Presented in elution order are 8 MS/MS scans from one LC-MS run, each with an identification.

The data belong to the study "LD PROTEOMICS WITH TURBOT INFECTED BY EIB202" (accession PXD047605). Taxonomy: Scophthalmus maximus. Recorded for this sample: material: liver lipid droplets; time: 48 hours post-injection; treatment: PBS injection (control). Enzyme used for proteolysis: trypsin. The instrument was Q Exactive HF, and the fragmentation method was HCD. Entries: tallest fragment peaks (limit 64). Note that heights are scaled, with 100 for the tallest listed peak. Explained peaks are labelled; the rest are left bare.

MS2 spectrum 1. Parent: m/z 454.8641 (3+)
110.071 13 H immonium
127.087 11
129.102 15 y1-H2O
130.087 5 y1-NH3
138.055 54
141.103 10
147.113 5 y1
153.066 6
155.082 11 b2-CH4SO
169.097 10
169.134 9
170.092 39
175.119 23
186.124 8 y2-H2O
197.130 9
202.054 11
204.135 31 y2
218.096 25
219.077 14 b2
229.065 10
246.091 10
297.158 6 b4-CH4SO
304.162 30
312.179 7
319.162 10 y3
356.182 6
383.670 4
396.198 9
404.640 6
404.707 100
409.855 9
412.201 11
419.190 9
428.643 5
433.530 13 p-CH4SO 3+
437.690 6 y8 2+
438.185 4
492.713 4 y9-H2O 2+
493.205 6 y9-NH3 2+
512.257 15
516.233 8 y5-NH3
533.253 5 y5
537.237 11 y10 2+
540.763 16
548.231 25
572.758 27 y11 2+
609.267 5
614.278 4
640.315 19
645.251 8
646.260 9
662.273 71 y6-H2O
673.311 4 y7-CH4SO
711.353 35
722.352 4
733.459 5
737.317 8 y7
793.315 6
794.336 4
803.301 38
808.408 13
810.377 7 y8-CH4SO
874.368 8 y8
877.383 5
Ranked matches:
* AM[+15.9949]AAQHGM[+15.9949]VDDGK: 0.99
Probably co-isolated: VPAQAEHR (2+), giving y1 175.119; b2 197.130; y2 312.179; y4 512.257; y5 640.315; y6 711.353; y7 808.408

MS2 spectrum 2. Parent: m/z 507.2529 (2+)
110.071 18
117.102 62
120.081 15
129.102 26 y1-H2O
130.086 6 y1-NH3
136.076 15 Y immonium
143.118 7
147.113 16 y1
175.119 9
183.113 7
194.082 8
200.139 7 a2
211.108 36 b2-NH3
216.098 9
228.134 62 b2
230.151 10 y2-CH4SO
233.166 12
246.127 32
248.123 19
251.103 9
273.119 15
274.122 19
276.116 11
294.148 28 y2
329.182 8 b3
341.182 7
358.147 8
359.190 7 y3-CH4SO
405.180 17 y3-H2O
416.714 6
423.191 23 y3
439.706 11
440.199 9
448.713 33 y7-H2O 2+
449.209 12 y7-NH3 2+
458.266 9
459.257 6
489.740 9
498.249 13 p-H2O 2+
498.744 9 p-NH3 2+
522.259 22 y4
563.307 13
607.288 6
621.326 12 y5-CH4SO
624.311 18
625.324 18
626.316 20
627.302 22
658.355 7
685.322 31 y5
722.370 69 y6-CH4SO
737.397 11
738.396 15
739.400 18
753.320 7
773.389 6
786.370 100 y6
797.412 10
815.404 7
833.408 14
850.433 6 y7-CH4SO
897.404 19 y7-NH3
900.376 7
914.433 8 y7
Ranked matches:
* VQTYVEM[+15.9949]K: 0.99

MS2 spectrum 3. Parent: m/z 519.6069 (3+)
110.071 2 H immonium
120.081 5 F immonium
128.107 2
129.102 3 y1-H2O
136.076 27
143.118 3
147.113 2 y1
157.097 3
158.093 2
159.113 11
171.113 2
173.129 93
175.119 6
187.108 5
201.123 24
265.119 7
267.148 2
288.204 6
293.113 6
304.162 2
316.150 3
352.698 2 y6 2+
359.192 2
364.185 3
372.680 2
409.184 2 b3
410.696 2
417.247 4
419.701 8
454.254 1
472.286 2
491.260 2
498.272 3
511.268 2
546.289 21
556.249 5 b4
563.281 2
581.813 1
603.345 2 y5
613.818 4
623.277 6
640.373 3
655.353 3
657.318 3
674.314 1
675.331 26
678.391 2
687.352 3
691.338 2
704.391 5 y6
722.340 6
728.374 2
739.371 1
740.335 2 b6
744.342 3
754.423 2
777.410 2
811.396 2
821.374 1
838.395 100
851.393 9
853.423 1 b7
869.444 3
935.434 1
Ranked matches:
* [+42.0106]-THQFPSLTAEQKK: 0.90
Probably co-isolated: SIYEEELR (2+), giving y1 175.119; b2 201.123; y2 288.204; b3 364.185; y3 417.247; y4 546.289; y5 675.331; y6 838.395

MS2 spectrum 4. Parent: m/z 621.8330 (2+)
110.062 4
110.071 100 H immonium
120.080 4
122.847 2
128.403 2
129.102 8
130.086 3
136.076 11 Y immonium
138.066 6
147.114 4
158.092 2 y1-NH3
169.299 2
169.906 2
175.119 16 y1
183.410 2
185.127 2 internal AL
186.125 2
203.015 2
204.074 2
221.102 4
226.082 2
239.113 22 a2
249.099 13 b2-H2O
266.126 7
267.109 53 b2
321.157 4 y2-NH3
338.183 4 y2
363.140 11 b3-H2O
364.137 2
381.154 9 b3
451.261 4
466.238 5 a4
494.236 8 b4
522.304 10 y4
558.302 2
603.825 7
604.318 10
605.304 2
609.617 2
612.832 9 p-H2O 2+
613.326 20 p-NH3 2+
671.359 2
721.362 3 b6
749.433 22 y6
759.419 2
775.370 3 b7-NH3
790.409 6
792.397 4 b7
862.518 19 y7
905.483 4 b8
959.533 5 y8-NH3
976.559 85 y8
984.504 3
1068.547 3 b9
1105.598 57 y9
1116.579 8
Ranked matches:
* HENLQVALYR: 0.99

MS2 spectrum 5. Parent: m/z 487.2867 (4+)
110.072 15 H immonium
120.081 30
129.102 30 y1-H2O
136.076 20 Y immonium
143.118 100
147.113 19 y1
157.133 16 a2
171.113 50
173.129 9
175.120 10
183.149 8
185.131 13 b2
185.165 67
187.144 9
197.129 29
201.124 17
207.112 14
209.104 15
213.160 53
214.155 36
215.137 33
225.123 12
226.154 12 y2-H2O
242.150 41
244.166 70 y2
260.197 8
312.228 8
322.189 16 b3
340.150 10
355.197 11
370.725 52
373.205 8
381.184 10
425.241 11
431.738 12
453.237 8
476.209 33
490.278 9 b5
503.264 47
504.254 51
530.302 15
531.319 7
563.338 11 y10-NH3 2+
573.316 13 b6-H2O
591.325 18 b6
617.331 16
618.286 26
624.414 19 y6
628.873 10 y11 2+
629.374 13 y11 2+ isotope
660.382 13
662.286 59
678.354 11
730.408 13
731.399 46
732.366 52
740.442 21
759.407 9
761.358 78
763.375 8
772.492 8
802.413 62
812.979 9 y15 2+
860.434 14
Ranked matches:
* LAHPATVNQYVKPVALPK: 0.90

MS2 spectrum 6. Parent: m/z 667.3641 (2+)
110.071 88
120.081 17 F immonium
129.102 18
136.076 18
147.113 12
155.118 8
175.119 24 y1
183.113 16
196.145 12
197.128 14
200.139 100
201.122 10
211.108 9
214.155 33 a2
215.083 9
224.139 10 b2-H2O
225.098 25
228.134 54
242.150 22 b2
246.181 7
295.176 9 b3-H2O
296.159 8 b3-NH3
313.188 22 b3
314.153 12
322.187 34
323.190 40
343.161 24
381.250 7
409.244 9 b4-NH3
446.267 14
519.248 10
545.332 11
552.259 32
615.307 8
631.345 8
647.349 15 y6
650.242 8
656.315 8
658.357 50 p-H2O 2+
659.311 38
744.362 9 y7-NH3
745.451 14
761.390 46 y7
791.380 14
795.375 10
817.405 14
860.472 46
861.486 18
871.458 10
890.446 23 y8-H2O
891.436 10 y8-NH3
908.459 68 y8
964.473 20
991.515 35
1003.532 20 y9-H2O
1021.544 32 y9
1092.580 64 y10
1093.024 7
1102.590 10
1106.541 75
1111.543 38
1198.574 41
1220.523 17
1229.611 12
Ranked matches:
* QLALFNTNSAVR: 0.99
Probably co-isolated: NLDMDSIVAEVK (2+), giving y1 147.113; b2 228.134; y2 246.181; b3 343.161; y5 545.332; y7 745.451; y8 860.472; y9 991.515; y10 1106.541

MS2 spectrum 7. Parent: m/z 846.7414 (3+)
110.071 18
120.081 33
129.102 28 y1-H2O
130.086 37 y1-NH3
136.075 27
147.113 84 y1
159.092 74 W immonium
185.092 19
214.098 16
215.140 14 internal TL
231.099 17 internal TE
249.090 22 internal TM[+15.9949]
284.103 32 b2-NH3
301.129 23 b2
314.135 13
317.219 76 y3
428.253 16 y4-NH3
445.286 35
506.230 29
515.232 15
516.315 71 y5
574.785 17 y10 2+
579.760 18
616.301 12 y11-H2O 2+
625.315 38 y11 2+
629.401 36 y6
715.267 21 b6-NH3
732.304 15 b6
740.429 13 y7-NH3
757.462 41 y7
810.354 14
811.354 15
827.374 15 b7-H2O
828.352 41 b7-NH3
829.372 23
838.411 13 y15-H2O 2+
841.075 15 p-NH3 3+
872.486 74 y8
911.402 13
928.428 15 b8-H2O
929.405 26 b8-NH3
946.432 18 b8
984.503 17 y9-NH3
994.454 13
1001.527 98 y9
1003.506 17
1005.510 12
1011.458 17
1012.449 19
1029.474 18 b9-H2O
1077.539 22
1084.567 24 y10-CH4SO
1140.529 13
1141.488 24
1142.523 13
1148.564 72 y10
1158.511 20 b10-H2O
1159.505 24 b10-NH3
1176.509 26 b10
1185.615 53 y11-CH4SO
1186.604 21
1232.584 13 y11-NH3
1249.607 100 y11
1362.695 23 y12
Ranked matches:
* WNTDNTLTTEITM[+15.9949]EDQLAQGLK: 0.99

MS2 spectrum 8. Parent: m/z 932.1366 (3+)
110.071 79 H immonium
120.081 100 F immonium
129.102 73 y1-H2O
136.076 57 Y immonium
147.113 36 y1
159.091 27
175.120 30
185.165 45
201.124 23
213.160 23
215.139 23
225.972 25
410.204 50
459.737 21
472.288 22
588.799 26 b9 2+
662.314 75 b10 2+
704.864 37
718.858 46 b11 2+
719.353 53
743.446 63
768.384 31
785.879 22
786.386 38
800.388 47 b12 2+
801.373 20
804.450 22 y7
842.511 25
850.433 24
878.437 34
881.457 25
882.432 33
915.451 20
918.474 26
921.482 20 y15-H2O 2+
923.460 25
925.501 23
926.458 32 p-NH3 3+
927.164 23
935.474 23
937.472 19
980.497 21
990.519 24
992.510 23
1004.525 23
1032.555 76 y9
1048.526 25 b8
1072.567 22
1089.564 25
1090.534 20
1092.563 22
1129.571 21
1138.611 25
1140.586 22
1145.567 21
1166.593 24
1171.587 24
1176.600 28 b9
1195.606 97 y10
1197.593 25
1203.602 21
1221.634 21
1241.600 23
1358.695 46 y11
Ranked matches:
* KFDFIHM[+15.9949]IQM[+15.9949]LYYVENLTDTIK: 0.90